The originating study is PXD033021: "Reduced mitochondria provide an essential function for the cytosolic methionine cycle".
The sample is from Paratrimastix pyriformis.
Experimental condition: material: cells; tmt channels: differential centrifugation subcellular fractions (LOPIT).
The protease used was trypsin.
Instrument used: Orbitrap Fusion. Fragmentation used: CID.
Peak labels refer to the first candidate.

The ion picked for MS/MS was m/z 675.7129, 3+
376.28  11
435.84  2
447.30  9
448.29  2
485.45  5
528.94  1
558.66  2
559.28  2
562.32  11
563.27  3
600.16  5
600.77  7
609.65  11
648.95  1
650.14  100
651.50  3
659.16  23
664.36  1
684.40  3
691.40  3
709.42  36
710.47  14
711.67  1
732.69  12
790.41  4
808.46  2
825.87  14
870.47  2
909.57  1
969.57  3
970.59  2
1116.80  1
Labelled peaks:
y1 +K(+229.16) 376.28
y2 +A 447.30
y3 +D 562.32
y4 +F 709.42
y5 +V 808.46
b5 684.40
b6 +W 870.47
b7 +V 969.57
y4-H2O 691.40
Putative peptide: (+229.16)-SGPNVWVFTVFDAK(+229.16) - 99%
Formula: C91[13C]8H147N19[15N]2O24
Calculated mass: 2024.1137 Da
Error: +1.6 ppm
Matched intensity: 26%
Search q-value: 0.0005
Protein match: Uncharacterized protein (PAPYR_5406, A0ABQ8UI14)
Location: 293-306
Measured neutral mass: 2024.117 Da
Peptide ends: one end was not made by the enzyme
Residues the ladder does not order: S1-V5, F8-T9